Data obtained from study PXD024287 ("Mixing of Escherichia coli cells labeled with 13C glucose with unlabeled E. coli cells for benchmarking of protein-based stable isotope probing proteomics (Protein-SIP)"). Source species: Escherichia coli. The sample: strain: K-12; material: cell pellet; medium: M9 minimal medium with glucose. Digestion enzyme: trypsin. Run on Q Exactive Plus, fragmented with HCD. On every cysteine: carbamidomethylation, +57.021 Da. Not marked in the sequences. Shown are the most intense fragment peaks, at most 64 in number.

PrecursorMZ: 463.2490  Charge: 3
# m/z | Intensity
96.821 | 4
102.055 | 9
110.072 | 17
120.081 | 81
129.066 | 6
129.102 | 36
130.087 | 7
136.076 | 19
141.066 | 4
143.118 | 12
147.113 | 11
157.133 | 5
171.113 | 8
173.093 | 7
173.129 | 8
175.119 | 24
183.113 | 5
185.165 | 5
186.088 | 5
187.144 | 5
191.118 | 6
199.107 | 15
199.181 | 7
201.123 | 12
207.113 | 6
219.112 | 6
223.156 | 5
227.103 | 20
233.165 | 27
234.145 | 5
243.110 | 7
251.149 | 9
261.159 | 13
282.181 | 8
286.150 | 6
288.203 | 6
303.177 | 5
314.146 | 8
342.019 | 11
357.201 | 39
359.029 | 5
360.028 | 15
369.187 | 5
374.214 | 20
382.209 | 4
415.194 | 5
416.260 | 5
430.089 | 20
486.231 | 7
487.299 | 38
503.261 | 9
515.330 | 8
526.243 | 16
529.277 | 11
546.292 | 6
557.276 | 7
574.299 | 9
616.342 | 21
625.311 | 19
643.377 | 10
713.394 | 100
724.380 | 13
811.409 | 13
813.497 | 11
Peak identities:
ion	m/z
y1	175.119
y2	303.177
y3	374.214
y4	487.299
y5	616.342
y6	713.394
y6^2	357.201
b2	261.159
b5	503.261
b6	574.299
y2-17	286.150
b5-17	486.231
b6-17	557.276
a2	233.165
int AG	129.066
int TP-28	171.113
int AT	173.093
int NA	186.088
int FA-28	191.118
int TP	199.107
int FA	219.112
int PE	227.103
int AGN	243.110
int AGNA	314.146
Imm-E	102.055
Imm-F	120.081
Sequences that fit:
  LFAGNATPELAQR: confident
Modified residues: none; Molecular formula: C61H98N18O19; Theoretical neutral mass: 1386.7256 Da; Mass error: -0.3 ppm; Matched intensity: 57%; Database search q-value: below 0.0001; Protein match: Ribose-phosphate pyrophosphokinase (prs, P0A719); Position in protein: 6-18; Protein's organism: Escherichia coli; Measured neutral mass: 1386.725 Da